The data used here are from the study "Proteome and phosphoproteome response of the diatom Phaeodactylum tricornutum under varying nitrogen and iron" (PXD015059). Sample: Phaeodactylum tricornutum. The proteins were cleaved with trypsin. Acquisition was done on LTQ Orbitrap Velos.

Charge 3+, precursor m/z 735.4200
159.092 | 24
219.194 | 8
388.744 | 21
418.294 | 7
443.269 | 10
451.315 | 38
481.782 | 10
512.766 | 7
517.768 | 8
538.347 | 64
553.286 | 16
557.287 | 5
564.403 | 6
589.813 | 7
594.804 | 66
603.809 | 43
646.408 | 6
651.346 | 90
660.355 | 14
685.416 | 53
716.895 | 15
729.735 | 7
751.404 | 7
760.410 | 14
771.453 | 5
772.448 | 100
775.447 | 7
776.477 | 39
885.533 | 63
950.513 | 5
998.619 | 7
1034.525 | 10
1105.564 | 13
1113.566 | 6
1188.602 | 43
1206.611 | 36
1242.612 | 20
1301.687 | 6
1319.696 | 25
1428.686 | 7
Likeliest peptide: (itraq8)-IEVEGSDATIISFSK(itraq8)
Certainty: probable, 90%
Modified residues: an iTRAQ 8-plex tag on the N-terminus and an iTRAQ 8-plex tag on K15 | Calculated mass: 2203.2197 Da | Matched intensity: 53% | Cleavages seen: 11 of 14 | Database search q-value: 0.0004 | Source protein: Pyruvate dehydrogenase E1 component subunit beta (PTTT1_LOCUS12162, A0A8J9T1Q3) | Protein's organism: Phaeodactylum tricornutum | Neutral mass: 2203.238 Da
Interpreted peaks: 451.315 y1, 538.347 y2, 685.416 y3, 772.448 y4, 885.533 y5, 443.269 y5^2, 998.619 y6, 418.294 b1, 646.408 b3, 775.447 b4, 1034.525 b7, 1105.564 b8, 1206.611 b9, 1319.696 b10, 1188.602 b9-H2O, 1301.687 b10-H2O, 729.735 parent-NH3^3